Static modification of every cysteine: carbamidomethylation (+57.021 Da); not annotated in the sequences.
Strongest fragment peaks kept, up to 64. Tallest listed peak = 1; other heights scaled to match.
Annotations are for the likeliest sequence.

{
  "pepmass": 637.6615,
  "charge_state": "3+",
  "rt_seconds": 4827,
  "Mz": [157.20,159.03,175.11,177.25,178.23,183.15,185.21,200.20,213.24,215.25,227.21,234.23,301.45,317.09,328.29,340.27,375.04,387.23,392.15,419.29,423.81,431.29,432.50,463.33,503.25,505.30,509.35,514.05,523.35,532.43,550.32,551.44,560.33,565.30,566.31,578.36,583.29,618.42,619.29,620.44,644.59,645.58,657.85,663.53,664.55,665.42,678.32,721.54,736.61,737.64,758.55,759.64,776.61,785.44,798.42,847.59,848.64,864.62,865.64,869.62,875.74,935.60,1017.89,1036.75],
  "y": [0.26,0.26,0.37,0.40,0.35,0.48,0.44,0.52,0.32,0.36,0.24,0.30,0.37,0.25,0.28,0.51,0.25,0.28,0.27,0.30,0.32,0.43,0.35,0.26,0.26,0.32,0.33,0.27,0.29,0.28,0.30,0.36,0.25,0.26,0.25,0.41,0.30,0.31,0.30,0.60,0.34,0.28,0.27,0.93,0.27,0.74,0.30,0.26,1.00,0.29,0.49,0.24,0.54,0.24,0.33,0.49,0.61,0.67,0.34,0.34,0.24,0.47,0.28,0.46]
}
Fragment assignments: 234.23 y2, 463.33 y4, 578.36 y5, 665.42 y6, 736.61 y7, 864.62 y8, 935.60 y9, 1036.75 y10, 550.32 b5, 663.53 b6, 776.61 b7, 875.74 b8, 532.43 b5-H2O, 664.55 b6 M+1, 737.64 y7 M+1, 865.64 y8 M+1
First choice: YGDTLLLVTAQASDTQSK
Probability correct: 0.99
Alternative assignments: none
PTMs: none
Chemical formula: C82H135N21O31
Calculated monoisotopic mass: 1909.9633 Da
Precursor error: -0.3 ppm
Matched intensity: 32%
Neutral mass: 1909.963 Da
Residues the ladder does not order: Y1-L5, T15-Q16, S17-K18

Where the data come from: The sample originates from Deinococcus radiodurans R1 = ATCC 13939 = DSM 20539. The sample: strain: R1 (ATCC 13939); material: whole-cell lysate; genotype: wild type; treatment: 8-oxoG-modified RNA bait; medium: TGY; time: harvested at OD600 0.8; extract: RNA affinity pull-down eluate. Digestion enzyme: trypsin. Fragmentation was done with HCD. Expect fragment mass errors of up to 0.5 m/z.